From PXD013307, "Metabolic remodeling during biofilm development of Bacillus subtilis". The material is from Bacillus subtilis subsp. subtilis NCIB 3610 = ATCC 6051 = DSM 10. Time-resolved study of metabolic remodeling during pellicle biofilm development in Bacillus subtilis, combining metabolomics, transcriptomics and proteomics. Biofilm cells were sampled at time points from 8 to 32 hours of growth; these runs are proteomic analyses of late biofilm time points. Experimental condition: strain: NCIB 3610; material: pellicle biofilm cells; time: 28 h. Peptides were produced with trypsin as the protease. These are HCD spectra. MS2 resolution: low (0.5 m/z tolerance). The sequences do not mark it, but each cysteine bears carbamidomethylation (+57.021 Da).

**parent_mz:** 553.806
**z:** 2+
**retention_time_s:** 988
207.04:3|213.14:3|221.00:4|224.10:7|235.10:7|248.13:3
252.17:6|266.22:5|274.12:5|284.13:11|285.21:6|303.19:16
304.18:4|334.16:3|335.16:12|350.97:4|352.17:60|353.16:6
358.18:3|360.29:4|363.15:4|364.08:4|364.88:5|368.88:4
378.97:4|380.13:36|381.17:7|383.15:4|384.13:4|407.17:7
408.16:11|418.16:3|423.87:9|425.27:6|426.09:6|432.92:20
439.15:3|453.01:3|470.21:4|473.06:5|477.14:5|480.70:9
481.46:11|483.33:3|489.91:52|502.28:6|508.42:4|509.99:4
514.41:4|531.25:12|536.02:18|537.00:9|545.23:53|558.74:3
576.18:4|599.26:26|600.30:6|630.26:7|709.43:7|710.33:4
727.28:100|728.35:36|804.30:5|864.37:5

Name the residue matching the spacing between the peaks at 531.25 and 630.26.
The distance between the peaks is 99.01, which fits the residue mass of valine (V), 99.07.

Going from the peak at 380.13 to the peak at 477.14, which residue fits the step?
For a gap of 97.01, the match is proline (P), with residue mass 97.05.

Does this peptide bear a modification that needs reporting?
Nope.

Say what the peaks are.
303.19 (y2); 418.16 (y3); 531.25 (y4); 630.26 (y5); 727.28 (y6); 864.37 (y7); 432.92 (y7++); 489.91 (y8++); 380.13 (b4); 477.14 (b5); 576.18 (b6); 804.30 (b8); 709.43 (y6-H2O); 423.87 (y7-H2O++); 363.15 (b4-NH3); 352.17 (a4); 480.70 (b9++ or y8-H2O++); 545.23 (parent-H2O++); 381.17 (b4 13C); 728.35 (y6 13C)

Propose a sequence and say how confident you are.
GANHPVIDRK (confidence 99%)

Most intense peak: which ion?
The signal at m/z 727.28 is annotated y6: the last 6 residues (PVIDRK), charge 1+.

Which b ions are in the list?
b4, b5, b6 and b8.

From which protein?
Carbamoyl phosphate synthase arginine-specific small chain (carA, P36838), residues 260 to 269.